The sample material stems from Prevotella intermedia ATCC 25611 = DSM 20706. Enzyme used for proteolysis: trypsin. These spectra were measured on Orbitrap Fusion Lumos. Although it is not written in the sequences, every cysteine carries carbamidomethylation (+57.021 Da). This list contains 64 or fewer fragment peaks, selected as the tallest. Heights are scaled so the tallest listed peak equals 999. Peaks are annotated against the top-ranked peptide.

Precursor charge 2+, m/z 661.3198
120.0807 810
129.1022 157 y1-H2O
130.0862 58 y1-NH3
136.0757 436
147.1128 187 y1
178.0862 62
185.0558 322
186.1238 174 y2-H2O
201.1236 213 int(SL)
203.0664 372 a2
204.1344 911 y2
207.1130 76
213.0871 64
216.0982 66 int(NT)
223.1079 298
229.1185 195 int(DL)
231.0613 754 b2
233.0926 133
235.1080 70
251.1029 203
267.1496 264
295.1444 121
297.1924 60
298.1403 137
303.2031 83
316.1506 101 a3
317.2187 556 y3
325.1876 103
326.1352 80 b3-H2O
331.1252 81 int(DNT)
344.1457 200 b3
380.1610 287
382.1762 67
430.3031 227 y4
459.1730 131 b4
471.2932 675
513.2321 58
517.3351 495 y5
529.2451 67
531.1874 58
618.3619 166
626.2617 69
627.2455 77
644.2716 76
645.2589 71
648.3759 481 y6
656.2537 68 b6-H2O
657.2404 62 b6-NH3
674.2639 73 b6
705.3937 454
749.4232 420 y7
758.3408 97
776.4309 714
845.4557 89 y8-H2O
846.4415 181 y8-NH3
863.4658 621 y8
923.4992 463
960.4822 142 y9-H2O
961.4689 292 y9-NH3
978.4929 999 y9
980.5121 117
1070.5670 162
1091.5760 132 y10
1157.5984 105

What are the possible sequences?
1. DDLDNTMSLLGK: 99%
Probably co-isolated: YSFFASFPAGVK, 2+, precursor 660.83. Ions: 251.1029 b2; 303.2031 y3; 471.2932 y5; 618.3619 y6; 705.3937 y7; 776.4309 y8; 923.4992 y9; 1070.5670 y10; 1157.5984 y11